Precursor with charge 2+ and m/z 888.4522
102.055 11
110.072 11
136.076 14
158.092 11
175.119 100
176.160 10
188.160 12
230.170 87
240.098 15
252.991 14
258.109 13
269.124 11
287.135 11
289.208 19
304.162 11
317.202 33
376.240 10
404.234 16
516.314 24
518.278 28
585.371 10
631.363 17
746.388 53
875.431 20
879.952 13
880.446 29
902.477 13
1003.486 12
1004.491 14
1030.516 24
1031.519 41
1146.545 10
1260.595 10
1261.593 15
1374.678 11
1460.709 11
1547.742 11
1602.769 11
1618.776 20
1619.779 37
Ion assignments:
175.12,y1 +R
304.16,y2 +E
516.31,y4 +LV
1030.52,y8
317.20,b1 +[TMT6plex]-S
404.23,b2 +S
518.28,b3 +N
631.36,b4 +L
746.39,b5 +D
875.43,b6 +E
1003.49,b7 +Q
1260.60,b9 +QE
158.09,y1-NH3
287.14,y2-NH3
289.21,a1
376.24,a2
240.10,int EQ-H2O
258.11,int EQ
102.06,E immonium
230.17,tag ion
1004.49,b7 isotope
Putative peptide: [TMT6plex]-SSNLDEQQELVER (99%)
Matched intensity: 64% | Bonds covered: 10 of 12 | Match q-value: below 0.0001 | Observed mass: 1774.890 Da | Residues whose order the peaks leave open: Q8-E9, L10-V11

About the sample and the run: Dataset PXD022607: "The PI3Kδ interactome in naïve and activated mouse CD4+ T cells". The sample under study is from Mus musculus. Sample conditions: material: CD4+ T cell blasts; extract: streptavidin affinity purification; mixed: p110δ-AviTag vs control pull-down, unstimulated vs TCR-stimulated. Protein cleavage by trypsin. Instrument: Q Exactive Plus, HCD.